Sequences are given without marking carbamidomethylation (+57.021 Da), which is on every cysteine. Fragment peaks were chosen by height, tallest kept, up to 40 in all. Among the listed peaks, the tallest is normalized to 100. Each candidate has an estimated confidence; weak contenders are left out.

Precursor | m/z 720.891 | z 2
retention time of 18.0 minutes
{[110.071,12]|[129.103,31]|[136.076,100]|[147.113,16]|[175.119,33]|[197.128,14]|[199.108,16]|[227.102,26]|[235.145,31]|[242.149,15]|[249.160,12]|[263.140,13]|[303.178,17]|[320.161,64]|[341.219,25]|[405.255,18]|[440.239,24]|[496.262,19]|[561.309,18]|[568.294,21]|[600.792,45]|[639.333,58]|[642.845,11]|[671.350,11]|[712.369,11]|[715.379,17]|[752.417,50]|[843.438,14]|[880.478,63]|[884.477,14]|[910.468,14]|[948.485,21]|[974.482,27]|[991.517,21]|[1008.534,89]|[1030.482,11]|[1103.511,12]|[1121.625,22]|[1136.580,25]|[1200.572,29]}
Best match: VGYIQQLAQHQR (confident)
Elemental formula: C63H101N21O18 | Cleavages seen: 11 of 11 | From protein: P-type Zn(2+) transporter (VC_1033, Q9KT72) | Position in protein: 642-653 | Taxon: Vibrio cholerae | Precursor neutral mass: 1439.767 Da | Stretches of unproven order: none
What each peak is: 110.071 is imm(H), 129.103 is a2, 136.076 is imm(Y), 175.119 is y1, 242.149 is int. IQ, 303.178 is y2, 320.161 is b3, 440.239 is y3, 496.262 is y8-NH3++, 561.309 is b5, 568.294 is y4, 639.333 is y5, 642.845 is y10++, 671.350 is y11++, 712.369 is precursor-NH3++, 752.417 is y6, 880.478 is y7, 991.517 is y8-NH3, 1008.534 is y8, 1121.625 is y9

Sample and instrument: The sample comes from Vibrio cholerae O1 biovar El Tor str. N16961. Recorded for this sample: strain: N16961; material: membrane fraction; fraction: gel band 10. Proteolysis was carried out with trypsin. Instrument = Orbitrap Fusion Lumos.